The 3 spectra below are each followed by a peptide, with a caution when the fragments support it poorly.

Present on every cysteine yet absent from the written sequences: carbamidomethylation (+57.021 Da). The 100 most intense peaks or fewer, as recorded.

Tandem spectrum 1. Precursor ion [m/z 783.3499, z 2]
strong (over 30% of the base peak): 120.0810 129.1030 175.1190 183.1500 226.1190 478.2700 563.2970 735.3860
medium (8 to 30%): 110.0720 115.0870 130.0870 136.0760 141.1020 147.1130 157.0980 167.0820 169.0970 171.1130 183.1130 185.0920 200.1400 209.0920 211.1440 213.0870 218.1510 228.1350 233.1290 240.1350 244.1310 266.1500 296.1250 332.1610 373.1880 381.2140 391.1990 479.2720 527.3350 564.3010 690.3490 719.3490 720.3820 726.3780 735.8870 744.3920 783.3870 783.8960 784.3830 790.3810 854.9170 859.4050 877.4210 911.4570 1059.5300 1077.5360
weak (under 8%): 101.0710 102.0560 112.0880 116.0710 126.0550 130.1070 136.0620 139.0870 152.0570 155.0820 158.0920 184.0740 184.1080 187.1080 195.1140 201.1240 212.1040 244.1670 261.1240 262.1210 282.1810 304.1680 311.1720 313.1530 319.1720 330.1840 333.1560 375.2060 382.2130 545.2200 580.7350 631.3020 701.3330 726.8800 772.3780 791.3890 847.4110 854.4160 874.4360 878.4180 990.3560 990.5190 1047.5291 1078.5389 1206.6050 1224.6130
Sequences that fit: {"DKFSLSASS(ph)PFGSR": 0.95, "DKFSLSAS(ph)SPFGSR": 0.05}
Mods: phosphorylation on S9
Molecular formula: C65H101N18O25P
Bond coverage: 5 of 13
Protein match: Uncharacterized protein (NCU05560, Q7S703)
Location: 632-645
Order taken from the database: D1-K2, S4-S9, P10-F11, G12-S13
Ion assignments, taking the likeliest candidate: immonium R-NH3 = 112.0880; immonium F = 120.0810; y1-NH3 = 158.0920; y1 = 175.1190; b2-H2O = 226.1190; b2 = 244.1310; y3 = 319.1720; b3-H2O = 373.1880; b3 = 391.1990; y5 = 563.2970; y5 M+1 = 564.3010; y7-H3PO4 = 719.3490; y8-H3PO4 = 790.3810; y8-H3PO4 M+1 = 791.3890; y9-H3PO4 = 877.4210; y9-H3PO4 M+1 = 878.4180; y10-H3PO4 = 990.5190; y11-H3PO4 = 1077.5360; y11-H3PO4 M+1 = 1078.5389; b12-H3PO4 = 1206.6050; y12-H3PO4 = 1224.6130

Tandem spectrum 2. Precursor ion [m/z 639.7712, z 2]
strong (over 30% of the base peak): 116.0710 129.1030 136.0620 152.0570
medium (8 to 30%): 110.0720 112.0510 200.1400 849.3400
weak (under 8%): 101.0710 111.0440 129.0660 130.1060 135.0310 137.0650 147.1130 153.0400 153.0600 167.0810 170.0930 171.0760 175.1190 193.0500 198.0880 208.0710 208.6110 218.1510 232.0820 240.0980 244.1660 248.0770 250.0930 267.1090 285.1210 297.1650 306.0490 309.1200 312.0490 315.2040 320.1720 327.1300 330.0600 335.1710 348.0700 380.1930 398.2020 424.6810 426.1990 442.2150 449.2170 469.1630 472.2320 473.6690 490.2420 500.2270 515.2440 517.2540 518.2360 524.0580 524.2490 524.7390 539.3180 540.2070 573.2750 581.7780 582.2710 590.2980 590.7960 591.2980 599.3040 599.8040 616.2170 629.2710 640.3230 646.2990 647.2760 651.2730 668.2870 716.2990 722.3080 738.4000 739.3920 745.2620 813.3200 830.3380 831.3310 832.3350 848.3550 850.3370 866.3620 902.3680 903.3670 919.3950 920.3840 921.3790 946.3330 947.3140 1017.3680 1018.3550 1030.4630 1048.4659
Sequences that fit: {"QSS(ph)LHESDAKP": 0.55, "QS(ph)SLHESDAKP": 0.45}
Protein match: AMP deaminase (NCU02979, F5HH09)
Location: 998-1008
Ion assignments, taking the likeliest candidate: a1 = 101.0710; immonium H = 110.0720; y1 = 116.0710; b2-H2O = 198.0880; y2 = 244.1660; b3-H3PO4 = 285.1210; y3 = 315.2040; b4-H3PO4 = 398.2020; b8-H2O^2 = 473.6690; y5 = 517.2540; b5-NH3 = 616.2170; y6-NH3 = 629.2710; y6 = 646.2990; b6-NH3 = 745.2620; b8-H3PO4 = 866.3620; b8-H2O = 946.3330; b8-NH3 = 947.3140; b9-H2O = 1017.3680; b9-NH3 = 1018.3550

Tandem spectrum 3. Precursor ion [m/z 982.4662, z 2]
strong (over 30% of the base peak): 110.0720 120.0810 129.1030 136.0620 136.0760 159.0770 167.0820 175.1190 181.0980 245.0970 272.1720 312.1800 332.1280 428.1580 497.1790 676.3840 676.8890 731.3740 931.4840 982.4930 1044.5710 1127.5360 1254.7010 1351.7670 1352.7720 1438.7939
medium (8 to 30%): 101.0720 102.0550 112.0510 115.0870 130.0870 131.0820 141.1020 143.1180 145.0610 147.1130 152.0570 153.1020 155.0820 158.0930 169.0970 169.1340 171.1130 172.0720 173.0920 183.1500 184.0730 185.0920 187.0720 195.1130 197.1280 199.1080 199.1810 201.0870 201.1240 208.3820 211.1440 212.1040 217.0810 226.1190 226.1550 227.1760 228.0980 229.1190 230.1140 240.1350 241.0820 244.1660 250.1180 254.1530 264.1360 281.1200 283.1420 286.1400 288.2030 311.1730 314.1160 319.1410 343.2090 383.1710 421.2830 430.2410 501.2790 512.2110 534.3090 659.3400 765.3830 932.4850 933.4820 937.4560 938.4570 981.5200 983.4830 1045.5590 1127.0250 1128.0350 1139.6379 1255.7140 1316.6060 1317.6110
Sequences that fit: {"S(ph)GGPM(ox)SPPILSLTEASAPR": 0.85, "SGGPM(ox)S(ph)PPILSLTEASAPR": 0.15}
Mods: phosphorylation on S1 and oxidation on M5
Molecular formula: C80H135N22O31PS
Bond coverage: 11 of 18
Protein match: HbrB-like protein (NCU01542, Q7RWZ2)
Location: 317-335
Order taken from the database: S1-M5, P8-I9, S11-L12, T13-E14
Ion assignments, taking the likeliest candidate: immonium E = 102.0550; y1-NH3 = 158.0930; y1 = 175.1190; b3-H3PO4 = 184.0730; int GGP = 212.1040; int ASA = 230.1140; y2 = 272.1720; int PM(ox)S-H2O = 314.1160; int PM(ox)S = 332.1280; y3 = 343.2090; int PPIL = 421.2830; b5-H3PO4 = 428.1580; y4 = 430.2410; y5 = 501.2790; y13^2 = 676.3840; y13^2 M+1 = 676.8890; y7 = 731.3740; y9 = 931.4840; y9 M+1 = 932.4850; y9 M+2 = 933.4820; y10 = 1044.5710; y11-H2O = 1139.6379; y12 = 1254.7010; y12 M+1 = 1255.7140; b13-H2O = 1316.6060; b13-H2O M+1 = 1317.6110; y13 = 1351.7670; y13 M+1 = 1352.7720; y14 = 1438.7939

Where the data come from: Origin (species): Neurospora crassa. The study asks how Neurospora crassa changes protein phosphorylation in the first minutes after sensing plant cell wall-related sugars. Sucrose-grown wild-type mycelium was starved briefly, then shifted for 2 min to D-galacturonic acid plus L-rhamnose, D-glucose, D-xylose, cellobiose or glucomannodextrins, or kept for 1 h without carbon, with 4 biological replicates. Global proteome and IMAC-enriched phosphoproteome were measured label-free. Protease for the digest: trypsin. The instrument was Q Exactive.